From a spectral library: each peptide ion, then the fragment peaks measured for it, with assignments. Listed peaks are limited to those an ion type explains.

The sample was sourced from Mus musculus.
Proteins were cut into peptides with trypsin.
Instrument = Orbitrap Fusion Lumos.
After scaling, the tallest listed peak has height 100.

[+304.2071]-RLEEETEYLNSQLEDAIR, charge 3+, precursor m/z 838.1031
101.071 18 imm Q
136.076 78 imm Y
175.120 64 y1
243.136 19 LE internal
271.178 21 y2-17
305.215 24 intact tag
359.243 63 y3
474.271 28 y4
596.320 100 b7^2+
603.306 22 y5
677.847 95 b8^2+
716.398 23 y6
827.432 24 y7-17
931.489 42 y8
1045.529 56 y9
1191.640 46 b7
1321.674 22 y11
1354.693 35 b8
Est. probability: 99%